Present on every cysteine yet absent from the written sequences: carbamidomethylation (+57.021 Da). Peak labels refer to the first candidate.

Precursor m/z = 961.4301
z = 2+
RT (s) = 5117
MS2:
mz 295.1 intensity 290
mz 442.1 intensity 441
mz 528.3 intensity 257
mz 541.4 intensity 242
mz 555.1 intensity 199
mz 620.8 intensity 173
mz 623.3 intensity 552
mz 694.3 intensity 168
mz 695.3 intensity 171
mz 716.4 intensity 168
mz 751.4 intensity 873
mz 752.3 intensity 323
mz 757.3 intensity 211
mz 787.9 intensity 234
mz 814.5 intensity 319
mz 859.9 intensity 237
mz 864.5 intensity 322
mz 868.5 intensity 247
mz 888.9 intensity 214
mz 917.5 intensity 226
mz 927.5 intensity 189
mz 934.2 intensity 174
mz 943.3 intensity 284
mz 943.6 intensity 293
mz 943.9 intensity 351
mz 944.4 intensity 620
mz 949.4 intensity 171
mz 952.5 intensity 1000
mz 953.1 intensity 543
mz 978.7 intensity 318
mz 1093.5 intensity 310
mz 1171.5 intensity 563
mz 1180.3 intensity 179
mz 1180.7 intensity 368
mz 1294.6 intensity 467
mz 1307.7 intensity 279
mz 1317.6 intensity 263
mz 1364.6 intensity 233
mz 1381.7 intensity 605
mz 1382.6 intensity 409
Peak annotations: 295.1 b2, 442.1 b3, 541.4 b4, 623.3 y5, 694.3 y6, 751.4 y7, 752.3 y7 isotope, 814.5 y15^2, 864.5 y8, 927.5 b8-17, 944.4 b8, 952.5 p-18^2, 978.7 y9, 1093.5 y10, 1171.5 b10, 1180.7 y11, 1294.6 y12, 1364.6 y13-17, 1381.7 y13, 1382.6 y13 isotope
Possible peptides:
1. YMFVSNSDNLGATM[Oxidation]DLK (0.99)
PTMs: oxidation on M14; Error: -7.3 ppm; Share of listed intensity explained: 64%; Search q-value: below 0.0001; Protein: UTP--glucose-1-phosphate uridylyltransferase (AB1Y20_007697, A0AB34IXM8); Protein positions: 225-241

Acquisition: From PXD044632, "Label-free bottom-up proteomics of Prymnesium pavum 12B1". Species sampled: Prymnesium parvum. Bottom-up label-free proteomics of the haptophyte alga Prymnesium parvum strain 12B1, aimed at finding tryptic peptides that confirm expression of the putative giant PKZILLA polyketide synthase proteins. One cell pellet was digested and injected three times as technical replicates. Sample conditions: strain: 12B1; material: lyophilized cell pellet; extract: tryptic peptides (urea/SDS lysate). Protease: trypsin. Precursors were fragmented using CID; instrument: Orbitrap Fusion. The fragment scans are low resolution (about ±0.5 m/z).